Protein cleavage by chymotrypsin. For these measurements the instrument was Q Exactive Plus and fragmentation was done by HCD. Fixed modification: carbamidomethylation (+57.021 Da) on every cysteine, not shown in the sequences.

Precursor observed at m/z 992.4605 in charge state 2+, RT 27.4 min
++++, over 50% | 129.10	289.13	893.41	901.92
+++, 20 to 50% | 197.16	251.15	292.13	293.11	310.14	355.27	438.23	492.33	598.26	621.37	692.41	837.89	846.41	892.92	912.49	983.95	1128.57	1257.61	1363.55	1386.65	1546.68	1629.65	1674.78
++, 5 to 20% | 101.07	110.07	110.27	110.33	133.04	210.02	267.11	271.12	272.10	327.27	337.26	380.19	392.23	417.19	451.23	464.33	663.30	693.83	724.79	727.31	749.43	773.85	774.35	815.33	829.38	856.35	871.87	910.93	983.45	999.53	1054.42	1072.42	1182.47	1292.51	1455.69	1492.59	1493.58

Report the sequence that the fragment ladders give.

Precursor m/z 992.4605 at 2+ works out to 1982.906 Da neutral mass.

y series from the C-terminal end, starting value H2O + H+ (19.018):
y2 310.14: +291.12 = possibly Q + Y (order not shown)
y3 438.23: +128.09 = K
y4 598.26: +160.03 = C(+57.02)
y5 727.31: +129.05 = E
y6 856.35: +129.04 = E
y8 1072.42: +216.07 = possibly D + T, or E + S (order not shown)
y10 1292.51: +220.09 = possibly G + Y (order not shown)
y11 1363.55: +71.04 = A
y12 1492.59: +129.04 = E
y13 1629.65: +137.06 = H
The last y ion falls 354.26 short of MH+, which corresponds to a gap, left open

b series, read from the N-terminus, starting from a proton (1.007):
b? 355.27: +354.26 = a gap, left open
b? 492.33: +137.06 = H
b? 621.37: +129.04 = E
b? 692.41: +71.04 = A
b? 749.43: +57.02 = G
b? 912.49: +163.06 = Y
b? 999.53: +87.04 = S
b? 1128.57: +129.04 = E
b? 1257.61: +129.04 = E
b? 1386.65: +129.04 = E
b? 1546.68: +160.03 = C(+57.02)
b? 1674.78: +128.10 = K
The whole peptide (MH+ - H2O) lies 291.12 above the last b ion, matching possibly Q + Y (order not shown)

Combined: [gap 354.26]HEAGYSEEECK[gap 291.12]. These steps give only the mass of each gap.

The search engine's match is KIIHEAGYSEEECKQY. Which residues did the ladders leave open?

354.26 Da is KII, whose residues add up to 354.263.
291.12 Da is QY, whose residues add up to 291.122.
Whole peptide: calculated 1982.904 Da, measured 1982.906.

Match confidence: 0.99
Marked peaks: imm. Q = 101.07; imm. H = 110.07; imm. C(cam) = 133.04; int IH = 251.15; int HE = 267.11; int CK = 289.13; y2-H2O = 292.13; y2-NH3 = 293.11; y2 = 310.14; a3 = 327.27; b3-H2O = 337.26; b3 = 355.27; int IHE = 380.19; int CKQ = 417.19; y3 = 438.23; int IHEA = 451.23; a4 = 464.33; b4 = 492.33; y4 = 598.26; b5 = 621.37; b6 = 692.41; b12^2 = 693.83; y5 = 727.31; b7 = 749.43; b13^2 = 773.85; b13^2 isotope = 774.35; y13^2 = 815.33; b14-NH3^2 = 829.38; b14^2 = 837.89; y6 = 856.35; y14^2 = 871.87; b15-H2O^2 = 892.92; b15-NH3^2 = 893.41; b15^2 = 901.92; b8 = 912.49; precursor-H2O^2 = 983.45; precursor-NH3^2 = 983.95; b9 = 999.53; y8-H2O = 1054.42; y8 = 1072.42; b10 = 1128.57; b11 = 1257.61; y10 = 1292.51; y11 = 1363.55; b12 = 1386.65; y12 = 1492.59; b13 = 1546.68; y13 = 1629.65; b14 = 1674.78